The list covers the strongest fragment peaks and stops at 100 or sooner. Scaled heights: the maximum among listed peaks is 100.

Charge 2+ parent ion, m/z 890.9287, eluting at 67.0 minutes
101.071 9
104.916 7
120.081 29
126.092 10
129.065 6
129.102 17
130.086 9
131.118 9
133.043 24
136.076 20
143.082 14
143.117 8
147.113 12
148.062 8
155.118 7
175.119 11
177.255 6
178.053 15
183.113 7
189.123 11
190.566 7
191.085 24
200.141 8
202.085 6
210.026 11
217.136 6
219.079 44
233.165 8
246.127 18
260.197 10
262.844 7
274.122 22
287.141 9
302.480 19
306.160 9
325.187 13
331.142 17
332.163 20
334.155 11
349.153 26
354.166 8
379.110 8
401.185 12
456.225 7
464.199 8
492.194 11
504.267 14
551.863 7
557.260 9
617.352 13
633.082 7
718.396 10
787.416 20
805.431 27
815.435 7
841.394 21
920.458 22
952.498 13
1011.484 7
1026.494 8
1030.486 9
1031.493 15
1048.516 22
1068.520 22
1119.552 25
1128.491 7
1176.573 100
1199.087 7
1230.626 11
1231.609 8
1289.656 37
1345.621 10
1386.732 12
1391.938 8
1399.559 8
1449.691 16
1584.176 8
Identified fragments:
| m/z | ion |
|---|---|
| 147.113 | y1 +K |
| 260.197 | y2 +I |
| 504.267 | y4 +DE |
| 617.352 | y5 +L |
| 718.396 | y6 +T |
| 805.431 | y7 +S |
| 920.458 | y8 +D |
| 1048.516 | y9 +Q |
| 1119.552 | y10 +A |
| 1176.573 | y11 +G |
| 1289.656 | y12 +L |
| 1449.691 | y13 +C[+57.0215] |
| 219.079 | b2 +SM |
| 332.163 | b3 +L |
| 492.194 | b4 +C[+57.0215] |
| 129.102 | y1-H2O |
| 130.086 | y1-NH3 |
| 787.416 | y7-H2O |
| 1031.493 | y9-NH3 |
| 191.085 | a2 |
| 464.199 | a4 |
| 129.065 | GA internal |
| 246.127 | LC[+57.0215]-CO internal |
| 274.122 | LC[+57.0215] internal |
| 331.142 | C[+57.0215]LG internal |
| 101.071 | Q immonium |
| 133.043 | C(cam) immonium |
Assignment: SMLC[+57.0215]LGAQDSTLDEIK (confidence 0.99)
Elemental formula: C73H125N19O28S2 | Monoisotopic mass: 1779.8383 Da | Precursor error: +2.6 ppm | Explained intensity: 52% | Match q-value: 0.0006 | Protein match: Serpin A12 (SERPINA12, Q8IW75) | Taxon: Homo sapiens | Precursor neutral mass: 1779.843 Da | Peptide ends: one end was not made by the enzyme

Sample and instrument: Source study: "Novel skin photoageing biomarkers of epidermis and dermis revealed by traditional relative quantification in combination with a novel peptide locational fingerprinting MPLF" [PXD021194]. Biological source: Homo sapiens. Conditions of this sample: material: skin epidermis. Cleaved with trypsin. The fragmentation method was HCD, and the measurements were made on Q Exactive.